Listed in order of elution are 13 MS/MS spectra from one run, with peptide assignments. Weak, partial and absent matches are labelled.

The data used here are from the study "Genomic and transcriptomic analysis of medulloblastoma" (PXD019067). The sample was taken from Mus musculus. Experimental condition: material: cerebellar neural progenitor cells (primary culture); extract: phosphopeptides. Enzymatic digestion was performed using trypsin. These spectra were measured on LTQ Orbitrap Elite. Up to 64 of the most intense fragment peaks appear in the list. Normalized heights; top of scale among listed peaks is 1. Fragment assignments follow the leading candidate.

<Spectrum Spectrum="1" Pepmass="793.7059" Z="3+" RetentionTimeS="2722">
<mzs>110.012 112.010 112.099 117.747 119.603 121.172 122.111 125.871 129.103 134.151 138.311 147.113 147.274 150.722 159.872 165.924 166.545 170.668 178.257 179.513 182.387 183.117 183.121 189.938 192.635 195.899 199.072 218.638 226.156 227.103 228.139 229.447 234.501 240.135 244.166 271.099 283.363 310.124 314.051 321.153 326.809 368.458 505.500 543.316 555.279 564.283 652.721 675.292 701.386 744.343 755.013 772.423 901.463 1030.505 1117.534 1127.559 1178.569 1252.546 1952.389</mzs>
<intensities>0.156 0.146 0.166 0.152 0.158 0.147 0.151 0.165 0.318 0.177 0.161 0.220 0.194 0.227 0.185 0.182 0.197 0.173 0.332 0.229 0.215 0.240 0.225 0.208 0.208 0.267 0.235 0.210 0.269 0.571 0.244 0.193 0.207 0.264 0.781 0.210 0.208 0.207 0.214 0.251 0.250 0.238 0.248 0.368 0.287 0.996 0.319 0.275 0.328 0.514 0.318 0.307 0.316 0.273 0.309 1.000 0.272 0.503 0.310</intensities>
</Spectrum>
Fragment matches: {"1127.559": "y11+", "564.283": "y11++", "244.166": "y2+", "1252.546": "b11+", "543.316": "y5+", "701.386": "y7+", "129.103": "y1-H2O+", "901.463": "y9+", "772.423": "y8+", "555.279": "y11-H2O++", "1030.505": "y10+", "226.156": "y2-H2O+", "147.113": "y1+"}
ID: KSS[Phospho]PKEEVASEPEEAASPTTPK (low); KS[Phospho]SPKEEVASEPEEAASPTTPK (very low)
Protein: Nucleolar protein 56 (Nop56, Q9D6Z1)

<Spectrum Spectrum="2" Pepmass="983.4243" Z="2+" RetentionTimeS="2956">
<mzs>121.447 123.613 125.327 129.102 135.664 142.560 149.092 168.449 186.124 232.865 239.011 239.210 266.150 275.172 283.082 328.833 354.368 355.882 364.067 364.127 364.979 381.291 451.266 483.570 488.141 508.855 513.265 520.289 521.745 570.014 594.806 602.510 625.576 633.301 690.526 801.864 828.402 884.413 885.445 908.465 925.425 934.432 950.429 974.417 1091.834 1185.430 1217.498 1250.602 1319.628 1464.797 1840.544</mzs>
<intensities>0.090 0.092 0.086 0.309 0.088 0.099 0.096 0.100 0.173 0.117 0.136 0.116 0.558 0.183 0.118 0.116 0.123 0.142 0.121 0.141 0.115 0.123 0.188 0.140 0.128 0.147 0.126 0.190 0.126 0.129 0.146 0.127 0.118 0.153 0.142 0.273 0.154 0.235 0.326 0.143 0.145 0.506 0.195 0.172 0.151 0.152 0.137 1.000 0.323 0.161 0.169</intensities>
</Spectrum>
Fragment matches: {"1250.602": "y13+", "266.150": "b3-H3PO4+", "934.432": "precursor-H3PO4++", "1319.628": "y14-H3PO4+", "129.102": "y1-H2O+", "801.864": "y16++", "884.413": "y9+", "451.266": "b5-H3PO4+", "275.172": "y2+", "974.417": "precursor-H2O++", "364.127": "b3+"}
ID: S[Phospho]PVGKS[Phospho]PPATGSAYGSSQK (fairly high)
Modified residues: phosphorylation on S1 and phosphorylation on S6
Chemical formula: C77H126N22O34P2
Calculated monoisotopic mass: 1964.8282 Da
Protein: Thyroid hormone receptor-associated protein 3 (Thrap3, Q569Z6)

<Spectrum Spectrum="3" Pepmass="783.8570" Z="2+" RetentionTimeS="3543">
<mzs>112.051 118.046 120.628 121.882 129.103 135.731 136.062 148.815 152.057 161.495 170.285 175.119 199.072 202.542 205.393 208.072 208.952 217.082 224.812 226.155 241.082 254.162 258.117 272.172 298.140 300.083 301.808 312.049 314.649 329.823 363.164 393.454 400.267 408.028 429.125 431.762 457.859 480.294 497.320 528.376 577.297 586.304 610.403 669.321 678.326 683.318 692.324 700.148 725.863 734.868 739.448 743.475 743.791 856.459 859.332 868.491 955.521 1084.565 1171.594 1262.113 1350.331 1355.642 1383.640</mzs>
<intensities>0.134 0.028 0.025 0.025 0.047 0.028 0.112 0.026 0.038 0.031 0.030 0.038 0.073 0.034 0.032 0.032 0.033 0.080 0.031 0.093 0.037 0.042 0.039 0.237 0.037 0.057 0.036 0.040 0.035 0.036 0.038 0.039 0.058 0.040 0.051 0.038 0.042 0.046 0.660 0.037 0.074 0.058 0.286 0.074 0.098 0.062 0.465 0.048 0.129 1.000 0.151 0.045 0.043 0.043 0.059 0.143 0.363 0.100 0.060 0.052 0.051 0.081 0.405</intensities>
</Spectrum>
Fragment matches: {"734.868": "precursor-H3PO4++", "497.320": "y4+", "955.521": "y8+", "610.403": "y5+", "272.172": "y2+", "739.448": "y6+", "868.491": "y7+", "1084.565": "y9+", "678.326": "y12-H3PO4++", "226.155": "int. PK", "1355.642": "y12-H3PO4+", "217.082": "int. SE", "577.297": "y10-H2O++", "199.072": "int. SE-H2O", "1171.594": "y10+", "859.332": "b8-H3PO4+", "400.267": "y3+", "586.304": "y10++", "480.294": "y4-NH3+", "254.162": "y2-H2O+", "175.119": "y1+", "298.140": "b3-H3PO4+"}
ID: IS[Phospho]DSESEELPKPR (high)
Modified residues: phosphorylation on S2
Chemical formula: C62H104N17O28P
Calculated monoisotopic mass: 1565.6974 Da
Protein: Protein IWS1 homolog (Iws1, Q8C1D8)

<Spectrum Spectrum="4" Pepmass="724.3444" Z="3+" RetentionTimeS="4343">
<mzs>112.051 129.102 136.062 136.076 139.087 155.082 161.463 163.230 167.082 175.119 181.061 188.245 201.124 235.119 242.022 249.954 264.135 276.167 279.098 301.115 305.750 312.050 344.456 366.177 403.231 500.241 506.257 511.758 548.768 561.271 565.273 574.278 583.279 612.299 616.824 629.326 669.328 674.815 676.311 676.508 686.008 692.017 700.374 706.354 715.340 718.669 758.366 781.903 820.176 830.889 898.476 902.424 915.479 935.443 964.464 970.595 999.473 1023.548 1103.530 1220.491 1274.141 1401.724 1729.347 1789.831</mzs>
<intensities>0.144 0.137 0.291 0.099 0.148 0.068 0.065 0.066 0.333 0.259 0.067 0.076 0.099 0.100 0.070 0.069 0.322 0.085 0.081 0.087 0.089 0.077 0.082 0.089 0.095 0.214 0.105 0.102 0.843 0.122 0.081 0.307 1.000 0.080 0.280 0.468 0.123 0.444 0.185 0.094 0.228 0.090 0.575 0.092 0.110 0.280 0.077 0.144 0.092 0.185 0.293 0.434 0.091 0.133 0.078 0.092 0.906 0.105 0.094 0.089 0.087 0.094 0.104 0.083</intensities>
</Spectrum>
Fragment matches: {"718.669": "precursor-NH3+++", "175.119": "y1+", "830.889": "y14++", "781.903": "y14-H3PO4++", "935.443": "y8+", "669.328": "y12-H3PO4++", "506.257": "y4+", "1103.530": "y10-H3PO4+", "915.479": "y17-H3PO4++", "301.115": "b3+", "276.167": "y2+", "964.464": "y17++"}
ID: QDGPLPKPHS[Phospho]VSLNDTETR (fairly high)
Modified residues: phosphorylation on S10
Chemical formula: C88H144N27O35P
Calculated monoisotopic mass: 2170.0056 Da
Protein: Vesicle-associated membrane protein-associated protein A (Vapa, Q9WV55)

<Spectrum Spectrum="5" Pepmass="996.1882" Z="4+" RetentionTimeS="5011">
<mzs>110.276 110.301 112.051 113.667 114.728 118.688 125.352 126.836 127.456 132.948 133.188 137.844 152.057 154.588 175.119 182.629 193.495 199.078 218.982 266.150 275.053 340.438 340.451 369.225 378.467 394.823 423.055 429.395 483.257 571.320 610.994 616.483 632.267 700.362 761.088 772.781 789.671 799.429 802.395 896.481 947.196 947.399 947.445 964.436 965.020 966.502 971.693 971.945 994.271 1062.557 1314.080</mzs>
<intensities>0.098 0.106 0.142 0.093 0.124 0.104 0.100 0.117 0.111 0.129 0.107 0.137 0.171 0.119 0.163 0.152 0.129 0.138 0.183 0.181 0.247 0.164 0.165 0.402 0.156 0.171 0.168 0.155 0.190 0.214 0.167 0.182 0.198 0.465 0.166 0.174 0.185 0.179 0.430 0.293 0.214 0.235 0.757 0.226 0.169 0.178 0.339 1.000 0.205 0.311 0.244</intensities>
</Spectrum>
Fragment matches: {"971.945": "precursor-H3PO4++++ M+1", "947.445": "b8+", "700.362": "y6+", "369.225": "y3+", "971.693": "precursor-H3PO4++++", "1062.557": "y10-H3PO4+", "896.481": "y8+", "1314.080": "b24-H3PO4++", "571.320": "y5+", "483.257": "y9-H3PO4++", "799.429": "y7+", "175.119": "y1+"}
ID: T[Phospho]VRPEVNAAASSDEVC[Carbamidomethyl]DGDREKEEPPS[Phospho]PVETTPPR (medium); TVRPEVNAAAS[Phospho]SDEVC[Carbamidomethyl]DGDREKEEPPS[Phospho]PVETTPPR (very low); TVRPEVNAAASS[Phospho]DEVC[Carbamidomethyl]DGDREKEEPPS[Phospho]PVETTPPR (very low)
Protein: Lysine-specific demethylase PHF2 (Phf2, Q9WTU0)

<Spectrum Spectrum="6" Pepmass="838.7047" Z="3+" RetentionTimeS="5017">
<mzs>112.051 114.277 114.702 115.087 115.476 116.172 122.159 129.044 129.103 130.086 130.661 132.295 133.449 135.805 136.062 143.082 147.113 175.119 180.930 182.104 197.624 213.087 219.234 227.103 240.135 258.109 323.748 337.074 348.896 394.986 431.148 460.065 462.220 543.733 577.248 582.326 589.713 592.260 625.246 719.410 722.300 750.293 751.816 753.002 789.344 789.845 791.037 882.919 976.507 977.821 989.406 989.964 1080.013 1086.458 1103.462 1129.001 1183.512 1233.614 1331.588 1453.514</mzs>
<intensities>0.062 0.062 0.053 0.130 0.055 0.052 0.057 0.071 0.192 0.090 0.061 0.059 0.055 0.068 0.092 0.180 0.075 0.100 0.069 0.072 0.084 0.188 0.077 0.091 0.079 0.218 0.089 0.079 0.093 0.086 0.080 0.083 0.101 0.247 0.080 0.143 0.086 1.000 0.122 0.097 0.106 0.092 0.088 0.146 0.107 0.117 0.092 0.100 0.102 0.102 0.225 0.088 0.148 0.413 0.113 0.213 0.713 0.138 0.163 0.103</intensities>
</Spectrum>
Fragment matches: {"592.260": "y11++", "1183.512": "y11+", "1086.458": "y10+", "543.733": "y10++", "989.406": "y9+", "258.109": "b3+", "1129.001": "y20++", "129.103": "y1-H2O+", "213.087": "int. DP", "143.082": "b2+", "1331.588": "b12+", "1080.013": "y20-H3PO4++", "753.002": "y20+++", "582.326": "int. PVKQE", "1233.614": "b12-H3PO4+", "115.087": "a2+", "625.246": "int. PGPEED", "976.507": "b10-H3PO4+", "462.220": "y4+", "882.919": "y16++", "227.103": "int. EP", "130.086": "y1-NH3+", "577.248": "y5+", "147.113": "y1+"}
ID: AADPDLS[Phospho]PVKQEPPGPEEDGEEK (fairly high)
Modified residues: phosphorylation on S7
Chemical formula: C103H161N26O45P
Calculated monoisotopic mass: 2513.0847 Da
Protein: Methyl-CpG-binding domain protein 1 (Mbd1, Q9Z2E2)

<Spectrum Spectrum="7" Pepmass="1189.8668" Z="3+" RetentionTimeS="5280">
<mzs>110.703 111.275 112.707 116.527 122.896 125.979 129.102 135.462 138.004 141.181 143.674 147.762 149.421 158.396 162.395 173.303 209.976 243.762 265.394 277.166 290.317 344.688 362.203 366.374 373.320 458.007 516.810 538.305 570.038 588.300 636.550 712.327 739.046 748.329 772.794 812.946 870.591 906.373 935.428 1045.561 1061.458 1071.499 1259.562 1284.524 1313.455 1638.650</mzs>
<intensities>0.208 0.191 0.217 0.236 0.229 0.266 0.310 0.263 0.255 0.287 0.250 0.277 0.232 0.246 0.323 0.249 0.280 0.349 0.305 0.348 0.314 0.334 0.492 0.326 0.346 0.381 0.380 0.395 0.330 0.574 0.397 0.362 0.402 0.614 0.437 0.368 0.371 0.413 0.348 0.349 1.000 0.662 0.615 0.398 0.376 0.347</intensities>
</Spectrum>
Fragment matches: {"1061.458": "y9+", "1071.499": "b11+", "1259.562": "y11+", "748.329": "y6+", "588.300": "y5+", "362.203": "y3+", "129.102": "y1-H2O+"}
ID: KVEEGAEGDGVASNTQVQASALS[Phospho]PTPSEC[Carbamidomethyl]PESQK (low); KVEEGAEGDGVASNTQVQAS[Phospho]ALSPTPSEC[Carbamidomethyl]PESQK (very low)

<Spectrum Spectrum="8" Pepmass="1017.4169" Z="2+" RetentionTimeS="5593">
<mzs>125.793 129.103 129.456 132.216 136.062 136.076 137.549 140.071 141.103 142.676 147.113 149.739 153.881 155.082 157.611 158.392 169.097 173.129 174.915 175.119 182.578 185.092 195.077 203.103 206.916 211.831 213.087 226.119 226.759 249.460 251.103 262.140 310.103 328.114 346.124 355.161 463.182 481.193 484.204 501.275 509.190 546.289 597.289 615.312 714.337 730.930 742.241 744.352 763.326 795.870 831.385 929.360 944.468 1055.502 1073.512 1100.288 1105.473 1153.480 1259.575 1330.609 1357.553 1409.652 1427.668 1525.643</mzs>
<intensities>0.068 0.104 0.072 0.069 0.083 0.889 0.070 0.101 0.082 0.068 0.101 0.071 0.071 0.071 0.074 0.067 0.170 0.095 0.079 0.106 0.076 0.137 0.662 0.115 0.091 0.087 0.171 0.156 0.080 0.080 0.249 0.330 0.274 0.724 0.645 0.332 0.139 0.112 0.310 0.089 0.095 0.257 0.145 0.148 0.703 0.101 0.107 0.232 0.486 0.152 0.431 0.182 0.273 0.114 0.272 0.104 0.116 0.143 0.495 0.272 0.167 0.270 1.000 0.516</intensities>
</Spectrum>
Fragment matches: {"1427.668": "y14-H3PO4+", "136.076": "imm. Y", "328.114": "b3-H2O+", "714.337": "y14-H3PO4++", "346.124": "b3+", "1525.643": "y14+", "1259.575": "y12-H3PO4+", "763.326": "y14++", "831.385": "y8-H3PO4+", "355.161": "int. PAGE", "262.140": "y2+", "484.204": "int. PAGEE", "944.468": "y9-H3PO4+", "1073.512": "y10-H3PO4+", "1330.609": "y13-H3PO4+", "546.289": "y5+", "744.352": "y7-H3PO4+", "929.360": "y8+", "213.087": "b2-H2O+", "169.097": "int. PA", "1357.553": "y12+", "226.119": "int. PAG", "795.870": "y15-H3PO4++", "615.312": "y6-H3PO4+", "597.289": "int. PAGEEL", "1153.480": "y10-H2O+", "1105.473": "b10+", "203.103": "a2+", "481.193": "a4+", "129.103": "y1-H2O+", "147.113": "y1+", "509.190": "b4+", "141.103": "int. PA-CO"}
ID: ETDYPAGEELSES[Phospho]GQVDK (high)
Modified residues: phosphorylation on S13
Chemical formula: C81H125N20O39P
Calculated monoisotopic mass: 2032.8150 Da
Protein: C-Jun-amino-terminal kinase-interacting protein 4 (Spag9, Q58A65)

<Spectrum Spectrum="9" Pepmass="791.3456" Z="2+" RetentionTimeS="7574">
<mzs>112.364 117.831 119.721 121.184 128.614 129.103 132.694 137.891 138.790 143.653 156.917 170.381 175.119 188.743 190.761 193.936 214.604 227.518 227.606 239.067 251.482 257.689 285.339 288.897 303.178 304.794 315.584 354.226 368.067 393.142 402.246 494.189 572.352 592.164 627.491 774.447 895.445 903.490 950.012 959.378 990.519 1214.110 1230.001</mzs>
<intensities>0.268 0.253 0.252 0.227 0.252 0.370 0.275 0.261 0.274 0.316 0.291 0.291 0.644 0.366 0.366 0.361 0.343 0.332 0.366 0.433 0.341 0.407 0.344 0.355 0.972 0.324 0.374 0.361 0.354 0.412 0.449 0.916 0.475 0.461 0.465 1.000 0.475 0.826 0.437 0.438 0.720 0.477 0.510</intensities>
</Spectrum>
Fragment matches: {"774.447": "y7+", "303.178": "y2+", "494.189": "b5-H3PO4+", "903.490": "y8+", "990.519": "y9+", "175.119": "y1+", "572.352": "y5+", "592.164": "b5+", "402.246": "y3+", "393.142": "b4-H3PO4+"}
ID: [Gln->pyro-Glu]-QPS[Phospho]DTSETTGLVQR (fairly high); [Gln->pyro-Glu]-QPSDT[Phospho]SETTGLVQR (very low)
Modified residues: cyclisation to pyroglutamate on the N-terminus and phosphorylation on S3
Chemical formula: C61H101N18O29P
Calculated monoisotopic mass: 1580.6719 Da
Protein: Rho guanine nucleotide exchange factor 11 (Arhgef11, Q68FM7)

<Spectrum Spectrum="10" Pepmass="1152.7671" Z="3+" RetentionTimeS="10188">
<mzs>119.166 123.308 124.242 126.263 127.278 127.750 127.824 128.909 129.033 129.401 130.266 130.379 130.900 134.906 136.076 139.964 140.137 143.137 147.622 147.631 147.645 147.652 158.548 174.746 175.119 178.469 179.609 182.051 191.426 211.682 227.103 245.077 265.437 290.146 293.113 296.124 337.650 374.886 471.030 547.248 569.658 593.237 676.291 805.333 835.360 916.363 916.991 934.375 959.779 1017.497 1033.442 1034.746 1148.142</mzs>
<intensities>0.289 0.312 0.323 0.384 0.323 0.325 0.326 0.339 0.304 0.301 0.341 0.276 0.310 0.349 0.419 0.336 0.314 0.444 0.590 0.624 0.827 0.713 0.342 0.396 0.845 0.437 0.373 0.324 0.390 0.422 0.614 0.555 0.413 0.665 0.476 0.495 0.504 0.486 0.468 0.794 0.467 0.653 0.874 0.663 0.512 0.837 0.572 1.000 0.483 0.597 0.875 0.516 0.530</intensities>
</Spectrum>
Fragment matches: {"934.375": "y7+", "1033.442": "y8+", "676.291": "y5+", "175.119": "y1+", "916.363": "y7-H2O+", "547.248": "y4+", "290.146": "y2+", "805.333": "y6+", "293.113": "b2+", "136.076": "imm. Y"}
ID: YEDEVFGDSEPELDEES[Phospho]EDEVEEEQEDR (medium); YEDEVFGDS[Phospho]EPELDEESEDEVEEEQEDR (very low)
Protein: Ras GTPase-activating protein-binding protein 2 (G3bp2, P97379)

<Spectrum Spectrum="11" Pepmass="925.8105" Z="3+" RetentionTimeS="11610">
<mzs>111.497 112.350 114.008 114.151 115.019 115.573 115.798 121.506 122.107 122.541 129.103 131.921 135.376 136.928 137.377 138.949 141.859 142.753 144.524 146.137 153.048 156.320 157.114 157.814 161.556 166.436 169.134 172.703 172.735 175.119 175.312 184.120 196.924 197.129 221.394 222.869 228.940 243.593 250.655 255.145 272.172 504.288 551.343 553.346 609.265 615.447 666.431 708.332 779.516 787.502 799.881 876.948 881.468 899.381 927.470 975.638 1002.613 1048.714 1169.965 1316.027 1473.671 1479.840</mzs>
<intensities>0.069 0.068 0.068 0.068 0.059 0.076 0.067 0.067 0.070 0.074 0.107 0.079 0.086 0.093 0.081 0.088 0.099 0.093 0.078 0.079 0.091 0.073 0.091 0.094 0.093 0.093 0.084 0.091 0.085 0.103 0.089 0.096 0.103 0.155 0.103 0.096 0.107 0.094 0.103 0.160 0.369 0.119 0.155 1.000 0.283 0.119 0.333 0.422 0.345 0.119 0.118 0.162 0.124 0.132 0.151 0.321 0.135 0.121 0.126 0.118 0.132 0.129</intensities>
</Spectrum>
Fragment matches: {"553.346": "y5+", "708.332": "b7+", "272.172": "y2+", "779.516": "y7+", "666.431": "y6+", "975.638": "y9+", "609.265": "b6+", "255.145": "y2-NH3+", "175.119": "y1+"}
ID: DAPTSHVPQGPLSSSATS[Phospho]PVLLPALPR (medium); DAPTSHVPQGPLSSSAT[Phospho]SPVLLPALPR (very low); DAPTSHVPQGPLSSS[Phospho]ATSPVLLPALPR (very low); DAPTSHVPQGPLS[Phospho]SSATSPVLLPALPR (very low)

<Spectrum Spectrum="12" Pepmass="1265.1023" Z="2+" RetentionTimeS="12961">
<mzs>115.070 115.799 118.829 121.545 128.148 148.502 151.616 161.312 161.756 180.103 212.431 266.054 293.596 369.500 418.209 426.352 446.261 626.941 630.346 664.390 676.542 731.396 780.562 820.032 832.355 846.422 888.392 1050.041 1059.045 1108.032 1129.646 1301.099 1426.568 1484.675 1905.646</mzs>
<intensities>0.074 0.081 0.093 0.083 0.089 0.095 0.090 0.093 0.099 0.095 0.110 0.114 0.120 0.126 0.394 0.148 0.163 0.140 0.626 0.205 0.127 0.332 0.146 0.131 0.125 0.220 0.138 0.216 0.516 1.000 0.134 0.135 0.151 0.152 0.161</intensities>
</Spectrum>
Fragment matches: {"1108.032": "y22++", "630.346": "y6+", "1059.045": "y22-H3PO4++", "731.396": "y7+", "846.422": "y8+", "446.261": "y4+"}
ID: GWAPPGPS[Phospho]PSSGALDLLDTPSGLEK (very low); GWAPPGPSPSS[Phospho]GALDLLDTPSGLEK (very low); GWAPPGPSPS[Phospho]SGALDLLDTPSGLEK (very low)

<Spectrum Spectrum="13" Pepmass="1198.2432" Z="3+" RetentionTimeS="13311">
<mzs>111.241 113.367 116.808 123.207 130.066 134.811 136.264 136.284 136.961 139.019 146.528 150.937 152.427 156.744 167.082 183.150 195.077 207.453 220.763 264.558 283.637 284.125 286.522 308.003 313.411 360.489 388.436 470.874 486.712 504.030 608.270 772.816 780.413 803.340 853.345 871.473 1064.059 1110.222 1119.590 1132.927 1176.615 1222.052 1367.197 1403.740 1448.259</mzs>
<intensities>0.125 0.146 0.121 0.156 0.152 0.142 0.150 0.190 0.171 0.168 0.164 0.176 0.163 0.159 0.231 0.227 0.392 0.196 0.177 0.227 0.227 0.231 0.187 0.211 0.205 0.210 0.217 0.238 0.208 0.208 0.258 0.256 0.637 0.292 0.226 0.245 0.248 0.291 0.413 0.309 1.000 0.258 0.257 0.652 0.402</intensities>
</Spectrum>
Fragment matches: {"1176.615": "y12+", "1403.740": "y15+", "780.413": "y8+", "1119.590": "y11+", "1064.059": "y23++", "871.473": "y18++", "284.125": "int. GPE"}
ID: VS[Phospho]PPAS[Phospho]PTLDVELGAGEAPLQGAVGPELPLGGSHGR (low); VSPPAS[Phospho]PT[Phospho]LDVELGAGEAPLQGAVGPELPLGGSHGR (very low); VS[Phospho]PPASPT[Phospho]LDVELGAGEAPLQGAVGPELPLGGSHGR (very low)